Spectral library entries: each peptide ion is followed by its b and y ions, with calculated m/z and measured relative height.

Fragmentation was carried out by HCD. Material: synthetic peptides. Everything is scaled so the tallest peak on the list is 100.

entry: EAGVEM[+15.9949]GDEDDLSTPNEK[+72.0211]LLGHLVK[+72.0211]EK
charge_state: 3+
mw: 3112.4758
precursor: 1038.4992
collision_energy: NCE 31
mzs: [1837.007, 1749.974, 1648.927, 1551.874, 1492.724, 1465.563, 1457.205, 1437.831, 1428.695, 1379.160, 1314.639, 1308.789, 1277.484, 1241.121, 1213.537, 1212.611, 1164.400, 1155.097, 1116.497, 1108.672, 1090.576, 1049.373, 1033.062, 1003.413, 995.588, 975.549, 934.346, 919.007, 882.504, 875.491, 825.483, 824.967, 805.303, 776.441, 719.419, 690.276, 688.424, 654.898, 633.255, 575.340, 554.840, 498.298, 486.219, 476.271, 441.756, 413.245, 357.177, 276.155, 258.108, 201.087, 147.113]
intensities: [5, 8, 17, 1, 1, 2, 1, 4, 3, 19, 15, 5, 3, 46, 1, 9, 5, 20, 1, 18, 32, 1, 41, 2, 22, 24, 1, 64, 39, 42, 67, 100, 4, 1, 6, 2, 16, 11, 9, 20, 5, 7, 14, 43, 2, 8, 28, 22, 60, 9, 17]
ion: ["y15", "y14", "y13", "y12", "y26 2+", "b14", "y25 2+", "y11", "y24 2+", "y23 2+", "y22 2+", "y10", "b12", "y21 2+", "b22 2+", "y20 2+", "b11", "y19 2+", "b20 2+", "y9", "y18 2+", "b10", "y17 2+", "b18 2+", "y8", "y16 2+", "b9", "y15 2+", "y7", "y14 2+", "y6", "y13 2+", "b8", "y12 2+", "y11 2+", "b7", "y5", "y10 2+", "b6", "y4", "y9 2+", "y8 2+", "b5", "y3", "y7 2+", "y6 2+", "b4", "y2", "b3", "b2", "y1"]

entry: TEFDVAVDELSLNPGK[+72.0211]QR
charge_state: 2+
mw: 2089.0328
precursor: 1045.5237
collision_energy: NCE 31
mzs: [1712.881, 1597.854, 1587.754, 1498.786, 1427.749, 1328.680, 1213.654, 1206.552, 1119.520, 1084.611, 1006.436, 971.527, 958.468, 930.479, 884.495, 877.394, 799.431, 771.411, 762.367, 663.298, 657.368, 607.330, 592.261, 560.315, 493.193, 378.166, 303.178, 231.098, 175.119]
intensities: [3, 3, 1, 47, 22, 65, 17, 1, 5, 23, 1, 56, 2, 2, 11, 5, 1, 55, 14, 9, 100, 1, 24, 7, 28, 12, 12, 34, 45]
ion: ["y15", "y14", "b15", "y13", "y12", "y11", "y10", "b11", "b10", "y9", "b9", "y8", "b17 2+", "y16 2+", "y7", "b8", "y14 2+", "y6", "b7", "b6", "y5", "y10 2+", "b5", "y4", "b4", "b3", "y2", "b2", "y1"]

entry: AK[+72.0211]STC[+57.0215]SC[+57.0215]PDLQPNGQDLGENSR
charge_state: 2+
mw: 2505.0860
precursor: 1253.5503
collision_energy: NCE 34
mzs: [2001.864, 1639.767, 1542.714, 1427.687, 1314.603, 1186.545, 1089.492, 975.449, 790.369, 675.342, 620.271, 562.258, 376.194, 359.193, 272.160, 262.151, 175.119]
intensities: [4, 24, 5, 12, 12, 100, 5, 11, 9, 29, 3, 19, 11, 7, 18, 5, 11]
ion: ["b18", "y15", "y14", "y13", "y12", "y11", "y10", "y9", "y7", "y6", "b5", "y5", "y3", "b3", "b2", "y2", "y1"]

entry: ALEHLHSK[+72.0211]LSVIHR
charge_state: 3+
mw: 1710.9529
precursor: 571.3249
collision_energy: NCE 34
mzs: [1261.738, 1148.653, 1011.595, 988.521, 924.562, 820.965, 788.405, 764.423, 724.446, 701.373, 700.898, 699.902, 631.372, 611.362, 594.822, 574.830, 564.314, 551.306, 524.330, 506.301, 494.764, 451.230, 425.262, 394.706, 362.727, 351.190, 312.178, 306.185, 262.669, 226.119, 213.135, 185.128, 175.119]
intensities: [8, 34, 40, 5, 19, 4, 9, 33, 59, 12, 11, 28, 18, 100, 4, 22, 13, 6, 23, 8, 27, 10, 38, 5, 3, 4, 20, 3, 2, 4, 2, 27, 45]
ion: ["y10", "y9", "y8", "b8", "y7", "y13 2+", "b7", "y12 2+", "y6", "b6", "b12 2+", "y11 2+", "y10 2+", "y5", "b10 2+", "y9 2+", "b5", "b9 2+", "y4", "y8 2+", "b8 2+", "b4", "y3", "b7 2+", "y6 2+", "b6 2+", "y2", "y5 2+", "y4 2+", "b4 2+", "y3 2+", "b2", "y1"]

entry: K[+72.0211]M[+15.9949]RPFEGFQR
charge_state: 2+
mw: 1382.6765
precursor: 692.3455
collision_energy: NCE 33
mzs: [1209.572, 1081.514, 934.445, 880.431, 877.424, 783.378, 636.310, 518.770, 507.267, 504.260, 348.159, 303.178, 175.119]
intensities: [6, 6, 4, 80, 7, 5, 6, 4, 45, 7, 5, 3, 100]
ion: ["b9", "b8", "b7", "y7", "b6", "y6", "y5", "y8 2+", "y4", "b3", "b2", "y2", "y1"]